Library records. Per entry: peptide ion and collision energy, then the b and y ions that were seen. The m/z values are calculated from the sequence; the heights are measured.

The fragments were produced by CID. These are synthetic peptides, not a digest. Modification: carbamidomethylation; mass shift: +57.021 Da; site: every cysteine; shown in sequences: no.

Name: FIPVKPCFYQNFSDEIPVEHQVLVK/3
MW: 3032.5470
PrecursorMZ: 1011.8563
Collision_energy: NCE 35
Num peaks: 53
341.718 2 b6^2
358.213 8 b3
359.265 15 y3
362.229 1 y6^2
426.751 9 y7^2
457.281 16 b4
458.334 20 y4
476.285 7 y8^2
495.267 2 b8^2
524.811 228 y9^2
581.353 60 y10^2
585.376 12 b5
586.392 35 y5
645.874 12 y11^2
682.429 2 b6
697.850 7 b11^2
703.388 14 y12^2
723.451 66 y6
746.904 23 y13^2
771.384 10 b12^2
814.900 13 b13^2
842.459 11 b7
852.494 63 y7
936.935 99 b15^2
941.489 12 y16^2
951.562 45 y8
989.528 47 b8
993.477 252 b16^2
1023.021 13 y17^2
1048.615 999 y9
1091.537 8 b18^2
1152.591 42 b9
1156.059 8 b19^2
1161.699 72 y10
1176.570 11 y19^2
1225.096 886 y20^2
1280.650 27 b10
1289.144 143 y21^2
1290.742 36 y11
1338.152 61 b22^2
1338.678 139 y22^2
1394.693 120 b11
1394.694 120 b23^2
1405.769 46 y12
1492.801 40 y13
1541.761 6 b12
1628.793 4 b13
1639.869 13 y14
1743.820 31 b14
1753.912 8 y15
1872.863 24 b15
1881.970 1 y16
1985.947 52 b16

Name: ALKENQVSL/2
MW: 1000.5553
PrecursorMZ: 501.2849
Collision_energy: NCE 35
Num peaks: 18
185.128 66 b2
219.134 559 y2
313.223 47 b3
318.202 143 y3
342.687 25 b6^2
392.222 127 b7^2
409.224 4 y7^2
435.738 502 b8^2
442.266 46 b4
446.261 38 y4
556.309 62 b5
560.304 30 y5
684.367 255 b6
689.346 94 y6
783.436 999 b7
817.441 320 y7
870.468 170 b8
930.525 1 y8

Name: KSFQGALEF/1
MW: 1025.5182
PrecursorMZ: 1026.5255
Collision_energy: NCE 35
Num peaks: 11
363.203 12 b3
479.250 13 y4
491.261 118 b4
536.271 2 y5
548.283 37 b5
619.320 204 b6
664.330 63 y6
732.404 552 b7
811.398 93 y7
861.446 999 b8
898.430 28 y8

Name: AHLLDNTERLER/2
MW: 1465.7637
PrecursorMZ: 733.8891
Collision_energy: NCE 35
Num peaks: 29
209.103 133 b2
304.162 118 y2
322.187 438 b3
383.198 16 b7^2
402.222 18 y6^2
417.246 163 y3
435.271 75 b4
459.244 446 y7^2
516.757 257 y8^2
525.770 31 b9^2
550.298 634 b5
573.299 414 y9^2
573.347 414 y4
582.312 191 b10^2
629.841 269 y10^2
646.833 91 b11^2
664.341 63 b6
698.371 344 y11^2
702.389 212 y5
765.389 44 b7
803.437 32 y6
894.432 197 b8
917.480 999 y7
1032.507 82 y8
1050.533 82 b9
1145.591 70 y9
1163.617 59 b10
1258.675 61 y10
1292.659 596 b11

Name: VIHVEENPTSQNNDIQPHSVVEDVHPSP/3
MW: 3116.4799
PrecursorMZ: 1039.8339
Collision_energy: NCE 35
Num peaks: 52
300.155 59 y3
326.158 3 y6^2
350.219 191 b3
411.211 7 b7^2
437.214 52 y4
440.214 12 y8^2
449.287 102 b4
510.261 13 b9^2
533.264 6 y10^2
536.283 324 y5
578.330 140 b5
601.794 45 y11^2
651.310 64 y6
674.828 25 b12^2
707.372 314 b6
770.891 267 y14^2
780.352 96 y7
789.363 37 b14^2
821.415 581 b7
828.405 130 y15^2
845.905 55 b15^2
879.421 218 y8
918.468 39 b8
942.448 69 y17^2
958.461 16 b17^2
978.489 110 y9
1006.477 106 y18^2
1019.516 110 b9
1049.993 40 y19^2
1065.521 198 y10
1070.506 31 b19^2
1100.517 105 y20^2
1106.548 78 b10
1120.041 120 b20^2
1149.043 999 y21^2
1169.575 87 b21^2
1202.580 63 y11
1206.065 240 y22^2
1234.606 160 b11
1299.633 515 y12
1348.649 66 b12
1427.691 81 y13
1453.171 6 y26^2
1458.200 6 b26^2
1462.692 63 b13
1540.775 45 y14
1577.719 186 b14
1655.802 11 y15
1690.803 134 b15
1769.845 9 y16
1818.862 322 b16
1915.914 2 b17

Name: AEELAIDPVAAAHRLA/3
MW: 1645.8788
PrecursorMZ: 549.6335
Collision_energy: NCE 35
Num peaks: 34
180.124 3 y3^2
201.087 191 b2
203.139 14 y2
284.172 17 y5^2
330.130 147 b3
355.209 16 y7^2
359.240 16 y3
404.743 14 y8^2
443.214 176 b4
453.269 194 y9^2
496.299 193 y4
510.783 371 y10^2
514.251 623 b5
567.325 999 y11^2
567.336 999 y5
602.844 776 y12^2
627.335 72 b6
638.373 32 y6
659.385 777 y13^2
709.410 26 y7
722.881 75 b14^2
723.907 959 y14^2
742.362 63 b7
779.423 124 b15^2
788.428 30 y15^2
808.479 7 y8
839.415 5 b8
905.532 23 y9
938.483 11 b9
1009.520 9 b10
1020.559 3 y10
1080.557 1 b11
1133.643 1 y11
1204.680 1 y12

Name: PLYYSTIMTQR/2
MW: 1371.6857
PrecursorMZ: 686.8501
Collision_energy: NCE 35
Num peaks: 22
211.144 124 b2
303.178 49 y2
374.207 298 b3
375.202 41 y6^2
404.225 250 y3
500.250 11 y8^2
535.266 571 y4
537.271 219 b4
581.782 157 y9^2
624.303 134 b5
638.324 52 y10^2
648.350 242 y5
725.350 62 b6
749.397 301 y6
836.429 723 y7
838.435 104 b7
969.475 85 b8
999.493 705 y8
1070.523 41 b9
1162.556 999 y9
1198.581 79 b10
1275.640 47 y10

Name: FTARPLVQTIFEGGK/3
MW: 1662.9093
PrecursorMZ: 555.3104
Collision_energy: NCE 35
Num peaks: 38
204.134 9 y2
238.634 7 b4^2
249.123 195 b2
261.156 66 y3
269.137 2 y5^2
287.161 4 b5^2
325.679 39 y6^2
343.703 23 b6^2
376.203 65 y7^2
390.198 68 y4
393.237 289 b7^2
440.232 240 y8^2
457.266 999 b8^2
476.262 83 b4
489.766 90 y9^2
507.790 326 b9^2
537.267 804 y5
546.308 122 y10^2
564.332 163 b10^2
573.314 5 b5
594.835 21 y11^2
650.351 316 y6
672.885 57 y12^2
686.398 116 b6
702.388 45 b12^2
708.404 737 y13^2
730.898 26 b13^2
751.398 627 y7
758.928 212 y14^2
759.409 212 b14^2
785.467 331 b7
879.457 146 y8
913.525 92 b8
978.525 7 y9
1014.573 45 b9
1091.609 1 y10
1127.657 3 b10
1188.662 2 y11

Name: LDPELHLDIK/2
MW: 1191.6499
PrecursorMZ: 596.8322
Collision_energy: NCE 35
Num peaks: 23
229.118 18 b2
260.197 168 y2
313.187 2 y5^2
326.171 1 b3
353.182 2 b6^2
369.729 2 y6^2
375.224 14 y3
409.724 1 b7^2
434.250 1 y7^2
455.214 27 b4
482.777 999 y8^2
488.308 20 y4
540.290 49 y9^2
568.298 25 b5
625.367 46 y5
705.357 179 b6
738.451 46 y6
818.441 29 b7
867.493 13 y7
933.468 163 b8
964.546 101 y8
1046.552 18 b9
1079.573 2 y9

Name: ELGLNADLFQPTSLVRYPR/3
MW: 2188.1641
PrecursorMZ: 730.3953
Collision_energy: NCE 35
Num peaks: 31
243.134 16 b2
272.172 2 y2
296.172 3 y4^2
300.155 13 b3
345.706 3 y5^2
402.248 7 y6^2
413.239 12 b4
435.235 2 y3
445.764 7 y7^2
496.288 5 y8^2
527.282 13 b5
544.814 186 y9^2
591.336 4 y4
598.320 11 b6
608.844 171 y10^2
682.378 460 y11^2
690.405 4 y5
713.346 59 b7
738.920 213 y12^2
796.433 622 y13^2
803.489 1 y6
826.430 8 b8
831.952 712 y14^2
877.975 1 b16^2
888.973 999 y15^2
945.515 48 y16^2
974.026 419 y17^2
1008.033 2 b18^2
1030.568 3 y18^2
1101.557 5 b10
1216.680 1 y10

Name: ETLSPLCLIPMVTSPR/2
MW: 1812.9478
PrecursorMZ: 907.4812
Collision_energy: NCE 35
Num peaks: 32
272.172 12 y2
344.182 13 b3
359.204 102 y3
431.214 30 b4
460.251 85 y4
507.294 20 y9^2
528.266 24 b5
559.320 50 y5
587.310 38 y10^2
641.350 57 b6
690.360 78 y6
692.378 299 y12^2
735.894 248 y13^2
787.413 999 y7
792.436 90 y14^2
801.381 75 b7
842.960 87 y15^2
900.497 110 y8
914.465 33 b8
1013.581 105 y9
1027.549 264 b9
1124.602 25 b10
1173.612 84 y10
1255.642 59 b11
1286.696 54 y11
1354.711 62 b12
1383.749 252 y12
1455.759 26 b13
1470.781 77 y13
1542.791 12 b14
1639.843 32 b15
1684.912 93 y15

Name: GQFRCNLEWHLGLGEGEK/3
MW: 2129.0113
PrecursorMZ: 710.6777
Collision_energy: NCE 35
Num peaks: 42
245.132 1 b4^2
260.124 1 y5^2
276.155 16 y2
325.147 23 b5^2
333.156 164 b3
333.177 164 y3
345.177 4 y7^2
401.719 5 y8^2
438.711 45 b7^2
462.219 26 y4
470.248 291 y9^2
489.257 45 b4
503.232 17 b8^2
519.241 156 y5
563.288 468 y10^2
596.272 91 b9^2
627.809 21 y11^2
632.325 110 y6
649.287 20 b5
664.801 830 b10^2
684.351 58 y12^2
689.346 999 y7
721.343 311 b11^2
741.373 16 y13^2
749.854 156 b12^2
763.330 47 b6
802.430 753 y8
806.396 152 b13^2
821.388 30 y14^2
834.907 79 b14^2
876.414 93 b7
899.428 385 b15^2
899.439 385 y15^2
927.939 110 b16^2
939.489 304 y9
972.973 35 y16^2
1005.457 640 b8
1125.569 102 y10
1191.536 258 b9
1254.611 32 y11
1328.595 15 b10
1441.679 12 b11